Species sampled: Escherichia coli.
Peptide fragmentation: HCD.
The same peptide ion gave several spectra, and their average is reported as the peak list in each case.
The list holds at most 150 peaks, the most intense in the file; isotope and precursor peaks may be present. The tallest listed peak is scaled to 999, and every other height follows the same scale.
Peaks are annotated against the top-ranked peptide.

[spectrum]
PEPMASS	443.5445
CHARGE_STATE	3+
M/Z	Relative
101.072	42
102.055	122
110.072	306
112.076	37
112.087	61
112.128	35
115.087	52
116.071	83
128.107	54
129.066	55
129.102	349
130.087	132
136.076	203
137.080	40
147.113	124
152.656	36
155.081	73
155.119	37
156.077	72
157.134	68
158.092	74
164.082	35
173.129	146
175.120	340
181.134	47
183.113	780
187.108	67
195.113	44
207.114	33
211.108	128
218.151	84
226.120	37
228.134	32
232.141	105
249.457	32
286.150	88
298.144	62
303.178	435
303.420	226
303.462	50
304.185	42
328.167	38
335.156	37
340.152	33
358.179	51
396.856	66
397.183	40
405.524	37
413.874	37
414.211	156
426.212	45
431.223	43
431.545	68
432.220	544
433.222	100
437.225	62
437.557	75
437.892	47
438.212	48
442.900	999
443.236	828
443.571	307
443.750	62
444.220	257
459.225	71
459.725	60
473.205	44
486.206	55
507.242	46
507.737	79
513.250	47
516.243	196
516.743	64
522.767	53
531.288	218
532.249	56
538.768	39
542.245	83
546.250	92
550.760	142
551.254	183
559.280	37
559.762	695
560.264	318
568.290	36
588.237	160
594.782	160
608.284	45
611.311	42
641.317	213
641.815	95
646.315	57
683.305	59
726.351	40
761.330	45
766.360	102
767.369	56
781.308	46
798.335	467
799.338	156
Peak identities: 101.07: imm(Q), 102.06: imm(E), 112.09: imm(R-NH3), 158.09: y1-NH3, 175.12: y1, 183.11: a2, 187.11: internal VS, 211.11: b2, 286.15: y2-NH3, 298.14: b3, 303.18: y2, 304.19: y2+i, 358.18: internal SNR, 414.21: y3-H2O, 432.22: y3, 433.22: y3+i, 459.23: y7²⁺, 459.73: y7²⁺+i, 473.21: internal SNRD, 507.24: y8-H2O²⁺, 507.74: y8-NH3²⁺, 516.24: y8²⁺, 516.74: y8²⁺+i, 531.29: y4, 550.76: y9-H2O²⁺, 551.25: b5-NH3, 559.76: y9²⁺, 560.26: y9²⁺+i, 568.29: b5, 646.32: y5, 683.31: b6, 781.31: b7-NH3, 798.34: b7, 799.34: b7+i
Plausible peptides:
* E(pyro)VSNRDDVEQR - 0.99
Monoisotopic mass: 1327.6117 Da
Bonds covered: 9 of 10
Protein match: tRNA pseudouridine synthase D (truD, Q57261)
Location: 137-147
Residues whose order the peaks leave open: E1-V2